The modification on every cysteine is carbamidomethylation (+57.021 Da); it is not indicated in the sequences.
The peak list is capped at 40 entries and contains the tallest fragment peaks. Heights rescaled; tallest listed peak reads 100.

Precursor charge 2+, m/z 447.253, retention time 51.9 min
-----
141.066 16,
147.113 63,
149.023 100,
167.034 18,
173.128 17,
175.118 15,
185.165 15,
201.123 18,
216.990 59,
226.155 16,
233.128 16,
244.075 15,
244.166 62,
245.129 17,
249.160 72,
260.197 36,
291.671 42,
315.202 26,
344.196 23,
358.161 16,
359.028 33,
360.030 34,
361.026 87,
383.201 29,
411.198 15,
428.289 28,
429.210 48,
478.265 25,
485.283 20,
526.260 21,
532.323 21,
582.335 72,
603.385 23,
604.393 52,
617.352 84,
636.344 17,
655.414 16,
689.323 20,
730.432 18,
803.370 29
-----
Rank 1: YLVEELK, probability 0.80; else YLVEEIK, probability 0.15
Mass alone cannot separate the I and L versions.
Neutral mass: 892.491 Da
Peak labels for the first candidate: y1 +K = 147.11, y2 +L = 260.20, y5 +VEE = 617.35, y6 +L = 730.43, a2 = 249.16, internal VEE = 358.16

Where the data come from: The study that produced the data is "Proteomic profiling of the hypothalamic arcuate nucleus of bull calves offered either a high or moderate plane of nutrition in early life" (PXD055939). Sample origin: Bos taurus. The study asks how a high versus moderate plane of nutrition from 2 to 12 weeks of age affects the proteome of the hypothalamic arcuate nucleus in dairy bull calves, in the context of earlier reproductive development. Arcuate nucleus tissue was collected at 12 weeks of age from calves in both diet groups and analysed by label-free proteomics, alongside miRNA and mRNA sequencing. The proteins underwent trypsin digestion. The instrument in this experiment was Q Exactive HF; ions were fragmented by HCD.